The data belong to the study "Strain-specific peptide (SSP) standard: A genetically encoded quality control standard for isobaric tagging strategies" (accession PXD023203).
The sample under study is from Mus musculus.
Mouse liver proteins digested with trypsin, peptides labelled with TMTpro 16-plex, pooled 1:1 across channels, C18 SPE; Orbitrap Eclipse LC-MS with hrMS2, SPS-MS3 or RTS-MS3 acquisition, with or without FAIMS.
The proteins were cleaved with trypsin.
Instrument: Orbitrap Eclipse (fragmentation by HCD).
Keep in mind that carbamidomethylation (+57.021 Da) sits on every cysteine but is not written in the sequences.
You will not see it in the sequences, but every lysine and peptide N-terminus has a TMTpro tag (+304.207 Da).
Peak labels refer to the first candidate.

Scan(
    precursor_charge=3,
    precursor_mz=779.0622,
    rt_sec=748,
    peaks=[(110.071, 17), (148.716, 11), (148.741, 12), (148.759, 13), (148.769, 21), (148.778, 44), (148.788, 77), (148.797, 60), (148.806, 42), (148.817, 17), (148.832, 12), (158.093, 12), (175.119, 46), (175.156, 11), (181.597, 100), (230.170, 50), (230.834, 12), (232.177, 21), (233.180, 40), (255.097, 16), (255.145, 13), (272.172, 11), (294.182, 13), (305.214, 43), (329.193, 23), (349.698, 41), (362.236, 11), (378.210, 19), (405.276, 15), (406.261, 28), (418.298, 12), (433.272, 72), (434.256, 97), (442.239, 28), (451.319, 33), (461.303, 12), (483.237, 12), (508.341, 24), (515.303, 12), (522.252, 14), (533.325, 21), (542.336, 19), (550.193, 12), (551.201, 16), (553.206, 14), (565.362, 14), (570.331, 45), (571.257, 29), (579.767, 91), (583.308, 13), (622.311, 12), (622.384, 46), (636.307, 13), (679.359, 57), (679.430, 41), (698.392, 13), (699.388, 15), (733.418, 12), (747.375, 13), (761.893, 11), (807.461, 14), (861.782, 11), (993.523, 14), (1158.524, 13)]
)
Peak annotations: 579.767 -> b7++ | 433.272 -> b1 | 622.384 -> y4 | 570.331 -> b2 | 305.214 -> whole tag | 349.698 -> b3++ | 451.319 -> y1 | 571.257 -> b7-NH3++ | 442.239 -> b5++ | 508.341 -> y2 | 542.336 -> a2 | 378.210 -> b4++ | 110.071 -> imm. H | 405.276 -> a1 | 993.523 -> y8 | 522.252 -> b6++ | 807.461 -> y6 | 565.362 -> y3 | 698.392 -> b3 | 1158.524 -> b7 | 636.307 -> b8++ | 733.418 -> y5-NH3
Candidate peptides:
1. QHQGQCDLAGEGQGGGK (confidence 99%)
Modifications: only the fixed ones
Formula: C83[13C]14H157N27[15N]4O33S
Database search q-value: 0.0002
Protein: Elongation factor-like GTPase 1 (Efl1, Q8C0D5)
Residues: 911-927
Neutral mass: 2334.165 Da
Order not shown by the fragments: G10-E11, G12-Q13